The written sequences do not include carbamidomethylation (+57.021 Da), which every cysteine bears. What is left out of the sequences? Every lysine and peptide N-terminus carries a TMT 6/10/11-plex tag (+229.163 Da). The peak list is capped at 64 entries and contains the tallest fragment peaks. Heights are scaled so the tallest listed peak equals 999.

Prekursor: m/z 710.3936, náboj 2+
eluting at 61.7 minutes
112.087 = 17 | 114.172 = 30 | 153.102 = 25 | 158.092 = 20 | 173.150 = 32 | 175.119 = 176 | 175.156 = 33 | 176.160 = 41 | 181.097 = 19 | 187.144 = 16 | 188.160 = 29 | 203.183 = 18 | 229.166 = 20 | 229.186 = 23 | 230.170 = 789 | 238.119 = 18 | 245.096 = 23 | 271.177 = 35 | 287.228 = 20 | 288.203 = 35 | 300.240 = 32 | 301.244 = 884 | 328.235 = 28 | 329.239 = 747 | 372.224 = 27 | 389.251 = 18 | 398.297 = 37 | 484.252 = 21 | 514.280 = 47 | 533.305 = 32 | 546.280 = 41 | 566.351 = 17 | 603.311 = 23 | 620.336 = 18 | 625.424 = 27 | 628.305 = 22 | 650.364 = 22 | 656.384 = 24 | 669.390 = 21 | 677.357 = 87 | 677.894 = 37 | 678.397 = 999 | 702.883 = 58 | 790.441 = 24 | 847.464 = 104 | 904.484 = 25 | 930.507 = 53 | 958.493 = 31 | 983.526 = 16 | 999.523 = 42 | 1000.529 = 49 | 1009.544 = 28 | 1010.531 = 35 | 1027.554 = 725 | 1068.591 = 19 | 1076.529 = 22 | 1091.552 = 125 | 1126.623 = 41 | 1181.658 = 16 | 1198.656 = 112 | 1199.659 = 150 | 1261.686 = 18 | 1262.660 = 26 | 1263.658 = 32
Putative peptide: VPM[+15.9949]GIGSGSTIR
Assignment confidence: 99%
Modified residues: oxidation on M3; Elemental formula: C57[13C]4H107N16[15N]O19S; Mass error: -2.0 ppm; Backbone bonds with an ion: 9 of 11; Protein: Glucose-1-phosphate adenylyltransferase (glgC, Q31QN4); Species: Synechococcus elongatus; Measured neutral mass: 1418.773 Da
Fragment matches:
112.087 → imm(R-NH3)
158.092 → y1-NH3
175.119 → y1
230.170 → whole tag
271.177 → y2-NH3
288.203 → y2
301.244 → a1
329.239 → b1
372.224 → y3-NH3
389.251 → y3
398.297 → a2
514.280 → y11-CH4SO(2+)
533.305 → y5
546.280 → y11(2+)
566.351 → b4-CH4SO
603.311 → y6-NH3
620.336 → y6
677.357 → y7
678.397 → parent-CH4SO(2+)
790.441 → y8
847.464 → y9
930.507 → y10-CH4SO
1027.554 → y11-CH4SO
1068.591 → b10-CH4SO
1091.552 → y11
1181.658 → b11-CH4SO

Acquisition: The analysed material came from Synechococcus elongatus PCC 7942 = FACHB-805. Sample conditions: strain: PCC 7942; time: dusk; extract: insoluble pellet fraction. The digesting enzyme was trypsin. Fragmentation was carried out by HCD, with Orbitrap Fusion Lumos as the instrument.